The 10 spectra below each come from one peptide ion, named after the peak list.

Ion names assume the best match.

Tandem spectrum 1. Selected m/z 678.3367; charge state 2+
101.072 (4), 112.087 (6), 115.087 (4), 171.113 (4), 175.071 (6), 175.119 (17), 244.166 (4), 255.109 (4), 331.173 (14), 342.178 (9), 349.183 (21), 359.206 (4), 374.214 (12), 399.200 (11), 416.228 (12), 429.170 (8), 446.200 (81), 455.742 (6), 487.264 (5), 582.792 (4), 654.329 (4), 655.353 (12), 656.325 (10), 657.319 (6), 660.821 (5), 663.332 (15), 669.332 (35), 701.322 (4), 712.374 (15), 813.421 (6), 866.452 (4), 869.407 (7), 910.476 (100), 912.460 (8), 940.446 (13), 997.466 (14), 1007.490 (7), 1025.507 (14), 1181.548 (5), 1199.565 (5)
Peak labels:
112.087 → R-17 immonium
175.071 → b2
175.119 → y1
331.173 → b3
342.178 → y3-17
359.206 → y3
399.200 → y4-17
416.228 → y4
429.170 → b4-17
446.200 → b4
455.742 → y10^2
487.264 → y5
582.792 → y12-17^2
655.353 → y7
669.332 → prec-18^2
701.322 → b7
712.374 → y8
813.421 → y9
869.407 → b9
910.476 → y10
912.460 → a10
940.446 → b10
997.466 → b11
1007.490 → y11-18
1025.507 → y11
1181.548 → b13
ID: SSRDPTGPAAGPSR (confidence 0.99)
Source protein: Ferritin, mitochondrial (FTMT, Q8N4E7)
Precursor neutral mass: 1354.659 Da

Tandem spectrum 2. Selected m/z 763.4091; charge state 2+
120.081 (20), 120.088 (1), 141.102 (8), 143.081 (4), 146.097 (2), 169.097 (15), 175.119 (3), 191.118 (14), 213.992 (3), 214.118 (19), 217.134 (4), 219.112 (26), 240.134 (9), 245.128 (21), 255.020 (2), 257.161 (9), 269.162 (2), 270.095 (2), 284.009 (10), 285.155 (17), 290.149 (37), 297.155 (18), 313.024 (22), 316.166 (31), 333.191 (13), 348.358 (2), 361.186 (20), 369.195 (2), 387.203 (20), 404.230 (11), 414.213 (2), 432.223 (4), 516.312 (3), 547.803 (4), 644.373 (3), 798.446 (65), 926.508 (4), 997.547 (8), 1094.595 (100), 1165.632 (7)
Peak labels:
120.081 → F immonium
141.102 → internal-AP-28
143.081 → internal-AA
169.097 → internal-AP
175.119 → y1
191.118 → a2
214.118 → internal-AAA
219.112 → b2
240.134 → internal-AAP
285.155 → internal-GQV
290.149 → b3
297.155 → internal-PAQ
333.191 → a4
361.186 → b4
404.230 → a5
414.213 → b5-18
432.223 → b5
516.312 → y4
547.803 → y10^2
644.373 → y5
798.446 → y7
926.508 → y8
997.547 → y9
1094.595 → y10
1165.632 → y11
ID: FAAAAPAQPGQVLER (confidence 0.99)
Source protein: Uncharacterized protein C8orf74 (C8orf74, Q6P047)
Precursor neutral mass: 1524.804 Da

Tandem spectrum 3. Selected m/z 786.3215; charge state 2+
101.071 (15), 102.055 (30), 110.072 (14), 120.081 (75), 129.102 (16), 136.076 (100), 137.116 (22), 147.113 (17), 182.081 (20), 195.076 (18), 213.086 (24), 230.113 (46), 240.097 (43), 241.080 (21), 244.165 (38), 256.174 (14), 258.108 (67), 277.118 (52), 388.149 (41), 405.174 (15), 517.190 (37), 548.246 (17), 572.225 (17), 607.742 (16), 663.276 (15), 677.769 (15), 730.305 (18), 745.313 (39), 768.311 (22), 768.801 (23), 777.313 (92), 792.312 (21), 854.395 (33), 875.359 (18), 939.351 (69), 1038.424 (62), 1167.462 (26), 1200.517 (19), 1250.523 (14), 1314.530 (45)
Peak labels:
101.071 → a1
102.055 → E immonium
110.072 → H immonium
120.081 → F immonium
136.076 → Y immonium
182.081 → y1
230.113 → a2
240.097 → b2-18
241.080 → b2-17
258.108 → b2
277.118 → internal-EF
388.149 → b3-17
405.174 → b3
517.190 → b4-17
548.246 → y5
572.225 → b9-18^2
607.742 → b10-18^2
663.276 → y6
777.313 → prec-18^2
792.312 → y7
939.351 → y8
1038.424 → y9
1167.462 → y10
1314.530 → y11
ID: QEFEVM(+15.99)EDHAGTY (confidence 0.99)
Source protein: Microtubule-associated protein tau (MAPT, P10636)
Precursor neutral mass: 1570.628 Da

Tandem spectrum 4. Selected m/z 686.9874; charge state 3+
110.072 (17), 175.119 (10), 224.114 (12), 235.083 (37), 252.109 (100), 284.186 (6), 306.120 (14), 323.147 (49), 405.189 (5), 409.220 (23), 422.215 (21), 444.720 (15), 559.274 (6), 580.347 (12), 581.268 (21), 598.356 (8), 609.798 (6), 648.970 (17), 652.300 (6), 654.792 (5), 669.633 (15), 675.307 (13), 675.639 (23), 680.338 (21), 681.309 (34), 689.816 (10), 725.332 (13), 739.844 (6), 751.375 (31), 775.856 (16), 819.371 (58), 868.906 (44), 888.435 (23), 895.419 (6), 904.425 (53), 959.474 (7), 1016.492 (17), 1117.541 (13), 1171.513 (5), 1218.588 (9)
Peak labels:
110.072 → H immonium
175.119 → y1
224.114 → a2
235.083 → b2-17
252.109 → b2
306.120 → b3-17
323.147 → b3
405.189 → b4-17
409.220 → y3
422.215 → b4
444.720 → y8^2
559.274 → y11^2
581.268 → y5
609.798 → y12^2
648.970 → y19^3
654.792 → b13^2
680.338 → y6
681.309 → prec-17^3
689.816 → y13^2
725.332 → y14^2
739.844 → b15^2
751.375 → y7
775.856 → y15^2
819.371 → y16^2
868.906 → y17^2
888.435 → y8
895.419 → y18-18^2
904.425 → y18^2
959.474 → y9
1016.492 → y10
1117.541 → y11
1171.513 → b12
1218.588 → y12
ID: NHAVSTAC(+57.02)TTGAHAVGDSFR (confidence 0.99)
Source protein: 3-oxoacyl-[acyl-carrier-protein] synthase, mitochondrial (OXSM, Q9NWU1)
Precursor neutral mass: 2057.940 Da

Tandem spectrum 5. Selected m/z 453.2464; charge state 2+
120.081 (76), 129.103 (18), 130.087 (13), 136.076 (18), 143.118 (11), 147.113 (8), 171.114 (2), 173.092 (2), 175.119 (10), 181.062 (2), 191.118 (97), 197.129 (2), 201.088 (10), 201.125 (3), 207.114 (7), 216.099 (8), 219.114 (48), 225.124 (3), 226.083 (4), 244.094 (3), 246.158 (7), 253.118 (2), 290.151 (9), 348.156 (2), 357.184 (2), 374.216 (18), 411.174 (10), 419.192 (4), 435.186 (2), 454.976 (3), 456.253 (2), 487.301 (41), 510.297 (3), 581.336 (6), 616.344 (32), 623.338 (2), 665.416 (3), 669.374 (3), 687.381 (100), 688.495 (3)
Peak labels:
120.081 → F immonium
173.092 → internal-AE-28
175.119 → y1
191.118 → a2
201.088 → internal-AE
219.114 → b2
246.158 → y2
290.151 → b3
348.156 → internal-FAE
374.216 → y3
419.192 → b4
487.301 → y4
616.344 → y5
669.374 → y6-18
687.381 → y6
ID: AFAEIQAR (confidence 0.99)
Source protein: Receptor-type tyrosine-protein phosphatase U (PTPRU, Q92729)
Precursor neutral mass: 904.478 Da

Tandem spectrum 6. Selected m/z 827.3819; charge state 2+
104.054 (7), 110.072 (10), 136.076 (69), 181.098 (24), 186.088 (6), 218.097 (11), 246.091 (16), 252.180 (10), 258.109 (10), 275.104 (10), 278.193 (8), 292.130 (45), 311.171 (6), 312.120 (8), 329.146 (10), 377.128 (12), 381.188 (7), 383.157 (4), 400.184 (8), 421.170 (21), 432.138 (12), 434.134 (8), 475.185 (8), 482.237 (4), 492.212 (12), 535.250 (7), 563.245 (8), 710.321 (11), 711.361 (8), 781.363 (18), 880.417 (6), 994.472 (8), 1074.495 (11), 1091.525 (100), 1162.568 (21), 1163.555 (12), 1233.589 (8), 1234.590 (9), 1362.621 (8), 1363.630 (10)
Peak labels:
110.072 → H immonium
136.076 → Y immonium
186.088 → internal-AN
258.109 → internal-QE
275.104 → b2-17
292.130 → b2
311.171 → internal-PNV
329.146 → internal-QEA
381.188 → y4
400.184 → internal-QEAA
421.170 → b3
475.185 → b4-17
482.237 → y5
492.212 → b4
535.250 → a5
563.245 → b5
710.321 → y7
781.363 → y8
880.417 → y9
994.472 → y10
1074.495 → y11-17
1091.525 → y11
1162.568 → y12
1233.589 → y13
1234.590 → y13 13C
1362.621 → y14
1363.630 → y14 13C
ID: YQEAAPNVANNTGPHA (confidence 0.90)
Source protein: Catenin delta-1 (CTNND1, O60716)
Precursor neutral mass: 1652.749 Da

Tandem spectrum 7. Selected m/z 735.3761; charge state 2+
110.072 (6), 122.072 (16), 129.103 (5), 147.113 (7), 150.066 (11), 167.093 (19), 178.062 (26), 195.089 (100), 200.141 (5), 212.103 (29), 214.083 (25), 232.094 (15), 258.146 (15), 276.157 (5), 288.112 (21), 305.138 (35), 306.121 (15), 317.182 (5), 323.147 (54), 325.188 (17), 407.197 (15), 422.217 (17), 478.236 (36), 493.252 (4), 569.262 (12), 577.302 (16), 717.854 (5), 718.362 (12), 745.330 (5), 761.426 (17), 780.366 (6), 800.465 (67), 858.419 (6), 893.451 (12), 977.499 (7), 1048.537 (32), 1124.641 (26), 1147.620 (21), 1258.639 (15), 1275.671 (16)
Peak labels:
110.072 → H immonium
129.103 → y1-18
147.113 → y1
167.093 → a2
195.089 → b2
258.146 → y2-18
276.157 → y2
305.138 → b3-18
306.121 → b3-17
323.147 → b3
407.197 → y3
422.217 → b4
478.236 → y4
493.252 → b5
577.302 → y5
761.426 → y7
780.366 → b8
893.451 → b9
977.499 → y9
1048.537 → y10
1258.639 → y12-17
1275.671 → y12
ID: GHQVATDALVAMEK (confidence 0.99)
Source protein: RNA-splicing ligase RtcB homolog (RTCB, Q9Y3I0)
Precursor neutral mass: 1468.738 Da

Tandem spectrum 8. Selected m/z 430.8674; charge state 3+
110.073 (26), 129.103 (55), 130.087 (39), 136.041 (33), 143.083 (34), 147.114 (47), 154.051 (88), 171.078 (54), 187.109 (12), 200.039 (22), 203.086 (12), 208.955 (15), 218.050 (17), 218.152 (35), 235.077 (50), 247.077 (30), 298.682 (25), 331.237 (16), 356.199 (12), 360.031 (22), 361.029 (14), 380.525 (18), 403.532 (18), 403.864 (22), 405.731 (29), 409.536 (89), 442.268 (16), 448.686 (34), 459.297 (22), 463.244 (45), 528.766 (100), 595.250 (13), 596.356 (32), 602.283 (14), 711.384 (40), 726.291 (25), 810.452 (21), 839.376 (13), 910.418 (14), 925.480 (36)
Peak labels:
110.073 → H immonium
129.103 → y1-18
130.087 → y1-17
147.114 → y1
171.078 → b2-64
218.152 → y2
235.077 → b2
247.077 → internal-MD
298.682 → y5^2
331.237 → y3
356.199 → y6^2
405.731 → y7^2
409.536 → prec-64^3
442.268 → y4-17
459.297 → y4
463.244 → y8^2
528.766 → y9^2
596.356 → y5
602.283 → y10^2
711.384 → y6
810.452 → y7
925.480 → y8
ID: SM(+15.99)MDVDHQIAK (confidence 0.99)
Source protein: T-complex protein 1 subunit epsilon (CCT5, P48643)
Precursor neutral mass: 1289.580 Da

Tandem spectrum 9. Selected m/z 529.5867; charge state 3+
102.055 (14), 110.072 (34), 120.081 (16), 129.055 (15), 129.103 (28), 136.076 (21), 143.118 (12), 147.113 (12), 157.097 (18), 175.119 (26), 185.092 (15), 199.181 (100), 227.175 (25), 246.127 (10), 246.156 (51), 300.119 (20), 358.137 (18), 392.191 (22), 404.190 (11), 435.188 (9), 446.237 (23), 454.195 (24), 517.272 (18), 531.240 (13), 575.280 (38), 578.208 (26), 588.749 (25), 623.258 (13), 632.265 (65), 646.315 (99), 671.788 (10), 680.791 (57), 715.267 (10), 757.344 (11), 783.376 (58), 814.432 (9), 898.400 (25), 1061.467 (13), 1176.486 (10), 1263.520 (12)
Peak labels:
102.055 → E immonium
110.072 → H immonium
136.076 → Y immonium
157.097 → internal-PS-28
175.119 → y1
185.092 → internal-PS
199.181 → a2
227.175 → b2
246.156 → y2
300.119 → internal-PSD
392.191 → y7^2
446.237 → y4
454.195 → y12^3
531.240 → y9^2
575.280 → y5
578.208 → internal-PSDYD
588.749 → y10^2
623.258 → y11-18^2
632.265 → y11^2
646.315 → y6
671.788 → y12-18^2
680.791 → y12^2
715.267 → internal-PSDYDH
783.376 → y7
898.400 → y8
1061.467 → y9
1176.486 → y10
1263.520 → y11
ID: ILPSDYDHAEAEAR (confidence 0.99)
Source protein: Calumenin (CALU, O43852)
Precursor neutral mass: 1585.738 Da

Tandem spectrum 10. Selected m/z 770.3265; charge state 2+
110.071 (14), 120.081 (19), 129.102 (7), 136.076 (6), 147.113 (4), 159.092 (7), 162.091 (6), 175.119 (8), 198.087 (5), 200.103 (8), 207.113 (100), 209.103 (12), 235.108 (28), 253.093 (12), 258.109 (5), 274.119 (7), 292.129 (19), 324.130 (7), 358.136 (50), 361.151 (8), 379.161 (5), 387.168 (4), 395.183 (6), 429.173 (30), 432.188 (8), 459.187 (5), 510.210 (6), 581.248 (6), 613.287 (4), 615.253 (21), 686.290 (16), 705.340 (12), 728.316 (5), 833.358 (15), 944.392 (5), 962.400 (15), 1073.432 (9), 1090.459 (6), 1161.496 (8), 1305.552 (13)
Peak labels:
110.071 → H immonium
120.081 → F immonium
159.092 → W immonium
200.103 → internal-AQ
207.113 → a2
209.103 → internal-AH
235.108 → b2
253.093 → internal-HD
258.109 → internal-QE
274.119 → b3-18
292.129 → b3
324.130 → internal-AHD
358.136 → y3
361.151 → b4-18
379.161 → b4
395.183 → internal-WAH
429.173 → y4
432.188 → b5-18
510.210 → internal-WAHD
581.248 → y10^2
615.253 → y5
686.290 → y6
833.358 → y7
944.392 → y8-18
962.400 → y8
1073.432 → y9-17
1090.459 → y9
1161.496 → y10
1305.552 → y12
ID: SFGSAQEFAWAHDS (confidence 0.99)
Source protein: Coatomer subunit beta' (COPB2, P35606)
Precursor neutral mass: 1538.638 Da

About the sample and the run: Derived from Homo sapiens. Method used for fragmentation: HCD.